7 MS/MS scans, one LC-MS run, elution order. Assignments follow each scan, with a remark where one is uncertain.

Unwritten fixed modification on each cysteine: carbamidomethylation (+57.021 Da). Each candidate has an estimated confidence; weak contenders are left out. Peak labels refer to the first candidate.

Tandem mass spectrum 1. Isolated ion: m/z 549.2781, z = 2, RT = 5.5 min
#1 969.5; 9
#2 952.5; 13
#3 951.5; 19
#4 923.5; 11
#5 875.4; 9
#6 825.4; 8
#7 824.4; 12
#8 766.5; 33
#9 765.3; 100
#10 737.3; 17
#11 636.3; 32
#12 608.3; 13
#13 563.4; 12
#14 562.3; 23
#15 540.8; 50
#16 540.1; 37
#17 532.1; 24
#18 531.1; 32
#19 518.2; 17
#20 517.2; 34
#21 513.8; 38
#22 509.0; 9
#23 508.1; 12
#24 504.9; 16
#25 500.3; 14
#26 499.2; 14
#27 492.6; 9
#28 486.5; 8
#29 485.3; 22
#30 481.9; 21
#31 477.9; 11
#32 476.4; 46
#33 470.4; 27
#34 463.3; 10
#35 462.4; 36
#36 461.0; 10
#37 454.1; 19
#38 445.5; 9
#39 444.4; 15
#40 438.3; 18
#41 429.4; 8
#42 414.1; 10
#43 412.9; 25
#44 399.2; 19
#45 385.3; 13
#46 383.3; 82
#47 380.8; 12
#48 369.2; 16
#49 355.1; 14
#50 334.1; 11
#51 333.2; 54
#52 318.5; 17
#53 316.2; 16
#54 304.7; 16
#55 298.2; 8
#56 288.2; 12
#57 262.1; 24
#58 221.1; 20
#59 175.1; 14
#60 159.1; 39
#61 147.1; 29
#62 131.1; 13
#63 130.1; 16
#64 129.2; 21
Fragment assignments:
147.1,y1 +K
333.2,y2 +W
462.4,y3 +E
385.3,b3 +LRD
499.2,b4 +N
636.3,b5 +H
765.3,b6 +E
383.3,b6^2
951.5,b7 +W
476.4,b7^2
129.2,y1-H2O
316.2,y2-NH3
608.3,a5
923.5,a7
540.1,parent-H2O^2
159.1,imm(W)
463.3,y3 M+1
766.5,b6 M+1
952.5,b7 M+1
Proposed peptide: LRDNHEWK 99%
Calculated monoisotopic mass: 1096.5414 Da

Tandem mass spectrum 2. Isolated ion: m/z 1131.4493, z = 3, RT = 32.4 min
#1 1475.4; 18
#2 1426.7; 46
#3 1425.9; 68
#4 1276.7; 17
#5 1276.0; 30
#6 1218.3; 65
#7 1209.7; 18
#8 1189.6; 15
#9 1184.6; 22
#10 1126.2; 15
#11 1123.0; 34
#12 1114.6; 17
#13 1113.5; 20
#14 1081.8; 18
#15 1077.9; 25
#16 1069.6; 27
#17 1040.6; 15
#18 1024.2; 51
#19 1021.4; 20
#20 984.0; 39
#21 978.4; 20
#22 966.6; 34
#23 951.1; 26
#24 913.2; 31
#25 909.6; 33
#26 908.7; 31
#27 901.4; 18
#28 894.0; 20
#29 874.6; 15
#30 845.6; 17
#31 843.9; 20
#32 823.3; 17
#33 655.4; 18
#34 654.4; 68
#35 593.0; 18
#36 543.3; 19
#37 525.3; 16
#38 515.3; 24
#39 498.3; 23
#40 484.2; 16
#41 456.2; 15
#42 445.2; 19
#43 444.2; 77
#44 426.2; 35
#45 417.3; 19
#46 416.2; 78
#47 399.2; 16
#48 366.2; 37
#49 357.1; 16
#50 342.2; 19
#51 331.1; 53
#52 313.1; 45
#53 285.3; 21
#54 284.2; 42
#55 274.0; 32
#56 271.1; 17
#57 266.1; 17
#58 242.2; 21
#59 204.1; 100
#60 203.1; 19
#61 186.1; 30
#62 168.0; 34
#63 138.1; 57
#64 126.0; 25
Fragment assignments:
284.2,y2 +HK
484.2,y4 +SI
654.4,y6 +GL
1069.6,y10
1184.6,y11 +D
593.0,y11^2
908.7,y17^2
966.6,y18^2 +D
1024.2,y19^2 +D
1081.8,y20^2 +D
1189.6,y22^2 +DT
1218.3,y23^2 +G
1276.0,y24^2 +D
894.0,y25^3 +E
1425.9,y28^2 +GGG
951.1,y28^3
1475.4,y29^2 +V
984.0,y29^3
1021.4,y30^3 +L
1040.6,y31^3 +G
203.1,b2 +SD
274.0,b3 +A
331.1,b4 +G
444.2,b5 +L
543.3,b6 +V
266.1,y2-H2O
313.1,b4-H2O
525.3,b6-H2O
416.2,a5
515.3,a6
445.2,b5 M+1
655.4,y6 M+1
Proposed peptide: SDAGLVGGGEDGDTDDDGDDDDDDRGSDGLSIHK 99%
Calculated monoisotopic mass: 3391.3316 Da

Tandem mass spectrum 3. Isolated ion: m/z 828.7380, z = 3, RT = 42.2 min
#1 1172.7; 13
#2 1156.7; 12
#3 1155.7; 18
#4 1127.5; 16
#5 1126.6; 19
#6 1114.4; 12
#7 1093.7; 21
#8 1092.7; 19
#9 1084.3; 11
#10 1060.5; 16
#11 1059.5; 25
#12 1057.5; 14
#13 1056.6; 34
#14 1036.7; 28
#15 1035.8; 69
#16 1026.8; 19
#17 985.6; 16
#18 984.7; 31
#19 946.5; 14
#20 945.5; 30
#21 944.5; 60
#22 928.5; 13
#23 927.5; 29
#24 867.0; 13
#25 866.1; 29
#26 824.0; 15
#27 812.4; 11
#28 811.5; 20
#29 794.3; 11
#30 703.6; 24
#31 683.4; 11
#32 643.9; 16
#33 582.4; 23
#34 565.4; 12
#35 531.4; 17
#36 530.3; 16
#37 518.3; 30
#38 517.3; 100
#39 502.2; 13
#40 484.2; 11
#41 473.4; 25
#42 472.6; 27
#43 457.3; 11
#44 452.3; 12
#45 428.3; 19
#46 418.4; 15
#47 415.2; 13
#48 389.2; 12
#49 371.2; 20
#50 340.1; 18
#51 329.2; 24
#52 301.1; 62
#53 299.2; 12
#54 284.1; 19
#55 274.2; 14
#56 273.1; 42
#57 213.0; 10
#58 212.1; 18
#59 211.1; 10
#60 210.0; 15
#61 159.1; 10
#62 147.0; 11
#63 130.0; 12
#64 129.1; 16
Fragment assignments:
147.0,y1 +K
517.3,y4 +PCL
944.5,y8
1059.5,y9 +D
530.3,y9^2
1172.7,y10 +L
866.1,y15^2
1035.8,y18^2 +PNK
1092.7,y19^2 +N
301.1,b2 +NW
415.2,b3 +N
984.7,b17^2
129.1,y1-H2O
284.1,b2-NH3
273.1,a2
159.1,imm(W)
518.3,y4 M+1
945.5,y8 M+1
1060.5,y9 M+1
Proposed peptide: NWNPNKPFDQALDPSKDPCLK 90%
Calculated monoisotopic mass: 2483.1903 Da

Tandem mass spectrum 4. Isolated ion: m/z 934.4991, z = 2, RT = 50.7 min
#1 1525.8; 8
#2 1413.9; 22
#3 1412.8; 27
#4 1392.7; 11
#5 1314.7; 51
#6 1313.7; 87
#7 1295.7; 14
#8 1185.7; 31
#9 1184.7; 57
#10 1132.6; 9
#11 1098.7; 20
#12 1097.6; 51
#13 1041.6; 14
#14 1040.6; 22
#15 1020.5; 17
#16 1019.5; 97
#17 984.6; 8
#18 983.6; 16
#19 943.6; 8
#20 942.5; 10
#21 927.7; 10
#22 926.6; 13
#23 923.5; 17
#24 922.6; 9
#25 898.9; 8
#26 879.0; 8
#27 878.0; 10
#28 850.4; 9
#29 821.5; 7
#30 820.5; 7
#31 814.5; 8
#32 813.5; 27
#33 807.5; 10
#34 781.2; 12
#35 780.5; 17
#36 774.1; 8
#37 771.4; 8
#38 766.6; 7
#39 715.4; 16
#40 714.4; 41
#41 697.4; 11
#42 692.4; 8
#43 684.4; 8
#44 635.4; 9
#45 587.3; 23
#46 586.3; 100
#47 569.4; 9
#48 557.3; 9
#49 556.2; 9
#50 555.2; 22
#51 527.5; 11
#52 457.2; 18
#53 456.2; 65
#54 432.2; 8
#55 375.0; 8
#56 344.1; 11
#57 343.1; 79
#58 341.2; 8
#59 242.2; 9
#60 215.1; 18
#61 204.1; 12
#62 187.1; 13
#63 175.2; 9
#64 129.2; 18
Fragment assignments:
175.2,y1 +R
684.4,y6
781.2,y7 +P
215.1,b2 +TI
1184.7,b12
569.4,y5-H2O
187.1,a2
1185.7,b12 M+1
Proposed peptide: TIELGGKGYAPPPSDPLR 75% or PSRDNHFAIFIIPQGR 5%
More than one peptide fits the precursor and some of the fragments.

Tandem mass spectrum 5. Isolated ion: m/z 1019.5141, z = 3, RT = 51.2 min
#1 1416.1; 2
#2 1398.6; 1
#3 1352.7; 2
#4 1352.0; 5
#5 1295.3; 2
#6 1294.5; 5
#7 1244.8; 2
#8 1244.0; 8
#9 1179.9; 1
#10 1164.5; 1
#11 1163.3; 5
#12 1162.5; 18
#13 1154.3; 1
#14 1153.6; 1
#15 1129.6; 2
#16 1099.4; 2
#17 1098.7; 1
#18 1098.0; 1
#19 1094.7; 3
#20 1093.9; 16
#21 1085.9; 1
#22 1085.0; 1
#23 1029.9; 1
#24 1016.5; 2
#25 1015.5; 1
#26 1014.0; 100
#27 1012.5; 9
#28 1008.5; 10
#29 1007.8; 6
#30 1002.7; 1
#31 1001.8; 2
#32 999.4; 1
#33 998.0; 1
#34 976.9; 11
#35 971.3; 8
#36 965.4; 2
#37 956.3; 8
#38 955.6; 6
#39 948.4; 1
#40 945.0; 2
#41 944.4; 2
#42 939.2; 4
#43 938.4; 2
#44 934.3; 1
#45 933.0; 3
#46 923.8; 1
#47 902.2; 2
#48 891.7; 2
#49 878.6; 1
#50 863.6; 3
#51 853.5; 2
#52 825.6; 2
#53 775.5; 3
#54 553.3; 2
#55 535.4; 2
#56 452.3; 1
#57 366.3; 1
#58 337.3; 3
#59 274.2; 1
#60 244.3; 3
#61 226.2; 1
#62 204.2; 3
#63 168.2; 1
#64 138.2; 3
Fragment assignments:
244.3,y2 +PK
955.6,y15^2
1012.5,y16^2 +L
1093.9,y17^2 +Y
1162.5,y18^2 +H
775.5,y18^3
1244.0,y19^2 +Y
1294.5,y20^2 +T
1352.0,y21^2 +D
976.9,y23^3 +PQ
337.3,b3-H2O
553.3,b5-H2O
971.3,b23^3 or y23-NH3^3
Proposed peptide: EPQDTYHYLPFSLPHRRPHFFFPK 90%
Calculated monoisotopic mass: 3055.5246 Da

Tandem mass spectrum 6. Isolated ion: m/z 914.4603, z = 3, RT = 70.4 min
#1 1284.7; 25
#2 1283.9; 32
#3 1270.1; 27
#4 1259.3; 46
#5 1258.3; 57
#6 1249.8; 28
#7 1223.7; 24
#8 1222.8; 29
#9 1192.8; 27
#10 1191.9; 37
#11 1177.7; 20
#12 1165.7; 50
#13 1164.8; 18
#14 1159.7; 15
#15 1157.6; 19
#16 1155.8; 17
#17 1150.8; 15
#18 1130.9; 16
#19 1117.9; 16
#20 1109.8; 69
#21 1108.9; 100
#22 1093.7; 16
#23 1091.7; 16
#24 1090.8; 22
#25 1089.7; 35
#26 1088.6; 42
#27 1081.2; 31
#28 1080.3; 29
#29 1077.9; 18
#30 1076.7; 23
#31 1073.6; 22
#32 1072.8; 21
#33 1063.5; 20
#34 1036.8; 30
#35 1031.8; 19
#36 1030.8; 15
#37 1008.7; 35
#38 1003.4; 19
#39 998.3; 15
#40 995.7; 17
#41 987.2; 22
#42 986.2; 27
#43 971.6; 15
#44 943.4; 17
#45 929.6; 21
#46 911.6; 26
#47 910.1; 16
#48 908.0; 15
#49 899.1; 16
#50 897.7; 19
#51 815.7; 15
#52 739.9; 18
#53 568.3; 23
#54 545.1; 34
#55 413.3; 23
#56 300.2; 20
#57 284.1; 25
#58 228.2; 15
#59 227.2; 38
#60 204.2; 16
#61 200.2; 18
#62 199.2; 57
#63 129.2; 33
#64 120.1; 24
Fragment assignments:
204.2,y2 +GK
568.3,y5 +FCG
986.2,y17^2
1036.8,y18^2 +T
1080.3,y19^2 +S
1108.9,y20^2 +G
1222.8,y22^2 +DL
815.7,y22^3
1258.3,y23^2 +A
227.2,b2 +LI
413.3,b4 +AD
971.6,b10
129.2,y1-H2O
199.2,a2
120.1,imm(F)
Proposed peptide: LIADLGSTSITNLGFRDNWVFCGGK 90%
Calculated monoisotopic mass: 2740.3643 Da

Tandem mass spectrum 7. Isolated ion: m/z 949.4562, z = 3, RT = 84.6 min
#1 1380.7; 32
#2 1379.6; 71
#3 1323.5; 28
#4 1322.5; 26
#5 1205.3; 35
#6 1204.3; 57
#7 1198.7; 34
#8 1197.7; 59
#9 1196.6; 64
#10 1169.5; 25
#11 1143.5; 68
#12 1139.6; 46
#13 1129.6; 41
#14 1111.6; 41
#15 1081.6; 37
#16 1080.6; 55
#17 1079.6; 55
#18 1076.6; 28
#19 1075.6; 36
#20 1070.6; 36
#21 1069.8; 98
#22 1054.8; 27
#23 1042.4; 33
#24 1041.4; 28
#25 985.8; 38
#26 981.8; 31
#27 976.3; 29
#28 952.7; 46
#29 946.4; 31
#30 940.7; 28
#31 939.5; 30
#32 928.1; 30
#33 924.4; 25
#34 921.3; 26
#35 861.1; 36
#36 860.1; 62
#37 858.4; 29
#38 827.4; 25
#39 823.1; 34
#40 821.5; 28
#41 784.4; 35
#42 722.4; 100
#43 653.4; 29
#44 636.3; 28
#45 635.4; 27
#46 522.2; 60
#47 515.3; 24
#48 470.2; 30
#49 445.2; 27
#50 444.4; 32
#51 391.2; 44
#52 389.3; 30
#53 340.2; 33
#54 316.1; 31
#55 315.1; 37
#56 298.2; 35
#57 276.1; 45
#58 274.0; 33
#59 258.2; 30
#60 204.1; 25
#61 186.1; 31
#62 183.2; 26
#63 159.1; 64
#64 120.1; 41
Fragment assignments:
276.1,y2 +EK
391.2,y3 +D
522.2,y4 +M
635.4,y5 +I
722.4,y6 +S
821.5,y7 +V
1079.6,y9 +EE
1322.5,y11 +GW
1379.6,y12 +G
860.1,y15^2 +PLE
315.1,b3 +SVQ
1041.4,b10
258.2,y2-H2O
653.4,b7-H2O
1111.6,b11-NH3
159.1,imm(W)
1380.7,y12 M+1
Proposed peptide: SVQGELGWIASPLEGGWEEVSIMDEK 90%
Calculated monoisotopic mass: 2845.3480 Da

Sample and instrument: This sample is of Homo sapiens origin. The study asks whether pregnancy-related proteins in cerebrospinal fluid are associated with preeclampsia. CSF collected at spinal anesthesia from preeclamptic women, normotensive pregnant women and non-pregnant women was compared by label-free proteomics. CSF (1 mL) taken before anesthetic administration, centrifuged within one hour, stored at -80 °C; label-free LC-MS/MS on an Orbitrap Fusion Lumos. Sample details: material: cerebrospinal fluid. The proteins underwent trypsin digestion. Mass spectrometer: Orbitrap Fusion Lumos. MS2 resolution: low (0.5 m/z tolerance).